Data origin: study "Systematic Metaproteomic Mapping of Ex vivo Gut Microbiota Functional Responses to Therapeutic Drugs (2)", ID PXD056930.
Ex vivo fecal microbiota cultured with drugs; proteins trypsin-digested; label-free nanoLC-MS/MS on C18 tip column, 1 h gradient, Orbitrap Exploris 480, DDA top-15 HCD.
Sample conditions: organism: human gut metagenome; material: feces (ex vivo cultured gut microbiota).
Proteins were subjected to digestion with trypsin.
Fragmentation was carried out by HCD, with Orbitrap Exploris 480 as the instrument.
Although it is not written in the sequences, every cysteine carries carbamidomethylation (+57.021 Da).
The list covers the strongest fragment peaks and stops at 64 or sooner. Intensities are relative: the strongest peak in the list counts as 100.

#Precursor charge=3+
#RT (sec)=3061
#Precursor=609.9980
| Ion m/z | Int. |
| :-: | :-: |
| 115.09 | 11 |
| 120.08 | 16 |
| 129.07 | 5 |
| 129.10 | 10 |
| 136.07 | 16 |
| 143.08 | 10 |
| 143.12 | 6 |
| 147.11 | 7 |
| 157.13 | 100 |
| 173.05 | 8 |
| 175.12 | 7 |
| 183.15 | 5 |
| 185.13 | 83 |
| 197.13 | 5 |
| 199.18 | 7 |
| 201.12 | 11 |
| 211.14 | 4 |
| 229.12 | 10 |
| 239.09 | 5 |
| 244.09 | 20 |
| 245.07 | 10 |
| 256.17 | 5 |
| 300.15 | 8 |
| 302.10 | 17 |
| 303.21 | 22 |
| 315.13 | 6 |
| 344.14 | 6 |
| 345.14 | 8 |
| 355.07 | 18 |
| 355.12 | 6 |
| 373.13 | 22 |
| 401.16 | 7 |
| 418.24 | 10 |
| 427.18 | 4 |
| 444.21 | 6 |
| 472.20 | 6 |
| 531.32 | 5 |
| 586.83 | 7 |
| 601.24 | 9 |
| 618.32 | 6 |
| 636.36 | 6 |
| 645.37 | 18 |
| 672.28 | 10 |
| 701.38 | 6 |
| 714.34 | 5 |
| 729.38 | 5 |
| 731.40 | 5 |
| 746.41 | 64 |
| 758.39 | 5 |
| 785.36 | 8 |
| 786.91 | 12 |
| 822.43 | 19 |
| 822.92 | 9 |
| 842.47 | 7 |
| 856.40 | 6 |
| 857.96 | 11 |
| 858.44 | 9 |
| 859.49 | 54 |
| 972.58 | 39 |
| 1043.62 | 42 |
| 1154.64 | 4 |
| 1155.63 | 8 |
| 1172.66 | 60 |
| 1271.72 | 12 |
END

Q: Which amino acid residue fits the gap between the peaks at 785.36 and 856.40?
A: The gap equals 71.04 and corresponds to alanine (A), which has a residue mass of 71.04.

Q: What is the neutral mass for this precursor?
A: The value is 1826.972 Da, the product of (m/z − 1.00728) and 3.

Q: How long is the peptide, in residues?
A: 17 residues.

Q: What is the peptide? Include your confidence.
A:
1. LAAGDEVEALITNIDRK	99%

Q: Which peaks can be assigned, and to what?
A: 115.09: AA-CO internal | 129.07: AG internal | 129.10: y1-H2O | 143.08: AA internal | 147.11: y1 | 157.13: a2 | 173.05: GD internal | 185.13: b2 | 201.12: EV-CO internal | 229.12: EV internal | 244.09: AGD internal | 245.07: DE internal | 256.17: b3 | 300.15: VEA internal | 302.10: GDE internal | 303.21: y2 | 315.13: AAGD internal | 344.14: DEV internal | 373.13: AGDE internal | 401.16: GDEV internal | 418.24: y3 | 444.21: TNID internal | 531.32: y4 | 586.83: y10++ | 636.36: y11++ | 645.37: y5 | 729.38: y6-NH3 | 746.41: y6 | 758.39: y13++ | 785.36: b8 | 786.91: y14++ | 822.43: y15++ | 842.47: y7-NH3 | 856.40: b9 | 857.96: y16++ | 859.49: y7 | 972.58: y8 | 1043.62: y9 | 1154.64: y10-H2O | 1155.63: y10-NH3 | 1172.66: y10 | 1271.72: y11

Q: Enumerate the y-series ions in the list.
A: y1, y2, y3, y4, y5, y6, y7, y8, y9, y10, y11, y13, y14, y15 and y16.

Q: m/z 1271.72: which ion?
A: At m/z 1271.72 the ion is y11, which denotes the last 11 residues (VEALITNIDRK), charge 1+.